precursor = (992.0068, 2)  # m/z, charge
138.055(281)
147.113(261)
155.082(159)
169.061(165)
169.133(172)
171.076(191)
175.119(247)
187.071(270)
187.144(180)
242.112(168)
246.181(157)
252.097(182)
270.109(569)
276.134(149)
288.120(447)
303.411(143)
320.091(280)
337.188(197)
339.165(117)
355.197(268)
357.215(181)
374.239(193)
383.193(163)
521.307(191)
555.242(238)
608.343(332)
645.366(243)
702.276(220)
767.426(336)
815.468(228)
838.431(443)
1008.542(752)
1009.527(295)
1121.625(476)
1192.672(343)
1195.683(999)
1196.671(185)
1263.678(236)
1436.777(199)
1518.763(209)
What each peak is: {"147.113": "y1 +K", "246.181": "y2 +V", "374.239": "y3 +Q", "521.307": "y4 +F", "608.343": "y5 +S", "838.431": "y7 +TE", "1008.542": "y9 +GI", "1121.625": "y10 +L", "1192.672": "y11 +A", "1263.678": "y12 +A", "187.071": "b2 +EG", "288.120": "b3 +T", "357.215": "y3-NH3", "169.061": "b2-H2O", "270.109": "b3-H2O", "383.193": "b4-H2O", "555.242": "b6-H2O", "702.276": "b7-H2O", "276.134": "int. FQ", "320.091": "int. GDM(ox)"}
Suggested sequence: EGTIGDM(ox)AALGITESFQVK (0.99)
Modified residues: oxidation on M7 | Elemental formula: C85H139N21O31S | Calculated monoisotopic mass: 1981.9667 Da | Matched intensity: 55% | Backbone bonds with an ion: 12 of 18 | Precursor neutral mass: 1981.999 Da

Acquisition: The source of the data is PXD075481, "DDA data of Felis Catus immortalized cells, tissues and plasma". Biological source: Felis catus. Conditions of this sample: material: brain tissue; health: healthy. Cleavage enzyme: trypsin. Spectra from Q Exactive HF, fragmentation method HCD.